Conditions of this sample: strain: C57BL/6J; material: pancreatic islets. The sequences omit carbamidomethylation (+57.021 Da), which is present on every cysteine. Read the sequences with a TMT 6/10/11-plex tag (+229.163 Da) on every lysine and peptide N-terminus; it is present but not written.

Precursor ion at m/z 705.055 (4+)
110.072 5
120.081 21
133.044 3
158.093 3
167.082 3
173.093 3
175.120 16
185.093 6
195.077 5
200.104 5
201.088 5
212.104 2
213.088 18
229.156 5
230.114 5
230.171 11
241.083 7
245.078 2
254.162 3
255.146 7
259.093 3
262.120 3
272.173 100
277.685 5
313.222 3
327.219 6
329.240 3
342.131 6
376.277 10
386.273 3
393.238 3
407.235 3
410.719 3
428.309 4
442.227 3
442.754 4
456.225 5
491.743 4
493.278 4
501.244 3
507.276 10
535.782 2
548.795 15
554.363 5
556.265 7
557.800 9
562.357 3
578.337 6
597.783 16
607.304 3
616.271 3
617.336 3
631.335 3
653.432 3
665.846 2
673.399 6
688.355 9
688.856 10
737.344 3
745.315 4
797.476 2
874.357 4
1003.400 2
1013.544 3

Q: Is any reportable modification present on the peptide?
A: Yes, the peptide carries phosphorylation on S3.

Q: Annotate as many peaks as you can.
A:
- 175.120: y1
- 272.173: y2
- 501.244: y4
- 616.271: y5
- 745.315: y6
- 874.357: y7
- 1003.400: y8
- 386.273: b1
- 456.225: b5²⁺
- 491.743: b6²⁺
- 556.265: b7²⁺
- 737.344: b10²⁺
- 158.093: y1-NH3
- 254.162: y2-H2O
- 255.146: y2-NH3
- 554.363: b3-H3PO4
- 277.685: b3-H3PO4²⁺
- 653.432: b4-H3PO4
- 327.219: b4-H3PO4²⁺
- 407.235: b5-H3PO4²⁺
- 442.754: b6-H3PO4²⁺
- 1013.544: b7-H3PO4
- 507.276: b7-H3PO4²⁺
- 557.800: b8-H3PO4²⁺
- 597.783: b8-H2O²⁺
- 631.335: b9-H3PO4²⁺
- 688.355: b10-H3PO4²⁺
- 173.093: internal AE-CO
- 185.093: internal PD-CO
- 201.088: internal AE
- 212.104: internal NP
- 213.088: internal PD
- 241.083: internal EE-H2O
- 245.078: internal DE
- 259.093: internal EE
- 262.120: internal FN
- 342.131: internal PDE
- 120.081: immonium F
- 133.044: immonium C(cam)
- 230.171: whole tag
- 688.856: b10-H3PO4²⁺ isotope

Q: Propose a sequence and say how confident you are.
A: RVS(ph)VCAETFNPDEEEEDNDPR
Match probability: 0.99

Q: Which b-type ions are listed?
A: b1, b5, b6, b7 and b10.